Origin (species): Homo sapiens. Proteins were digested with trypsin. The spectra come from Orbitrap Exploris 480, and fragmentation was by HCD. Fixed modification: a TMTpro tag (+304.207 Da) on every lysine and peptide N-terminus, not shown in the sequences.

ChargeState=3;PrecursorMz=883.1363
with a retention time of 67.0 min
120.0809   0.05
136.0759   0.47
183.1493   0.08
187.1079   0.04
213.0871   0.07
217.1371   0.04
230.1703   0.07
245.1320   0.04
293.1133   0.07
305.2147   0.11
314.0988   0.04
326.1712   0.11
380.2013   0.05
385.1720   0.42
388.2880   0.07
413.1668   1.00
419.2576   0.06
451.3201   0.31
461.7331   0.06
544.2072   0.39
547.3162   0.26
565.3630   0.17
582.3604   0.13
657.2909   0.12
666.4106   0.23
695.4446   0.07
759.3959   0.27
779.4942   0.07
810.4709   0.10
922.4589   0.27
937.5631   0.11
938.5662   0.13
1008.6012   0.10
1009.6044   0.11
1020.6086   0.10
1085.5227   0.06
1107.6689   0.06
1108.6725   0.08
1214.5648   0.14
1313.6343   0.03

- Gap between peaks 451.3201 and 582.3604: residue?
  Taking the difference yields 131.0403, in agreement with methionine (M), residue mass 131.0405.

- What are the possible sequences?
  NQPDYYEVVSQPIDLMK
Confidence in the match: 0.99
Alternatives: none close

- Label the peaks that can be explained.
  136.0759 = Y immonium; 305.2147 = cleaved tag; 326.1712 = internal PID; 419.2576 = b1+; 451.3201 = y1+; 547.3162 = b2+; 582.3604 = y2+; 695.4446 = y3+; 759.3959 = b4+; 810.4709 = y4+; 922.4589 = b5+; 1020.6086 = y6+; 1085.5227 = b6+; 1214.5648 = b7+; 1313.6343 = b8+

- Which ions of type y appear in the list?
  y1, y2, y3, y4 and y6.

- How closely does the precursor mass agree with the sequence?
  The mass error is +0.4 ppm, as the calculated m/z is 883.1360.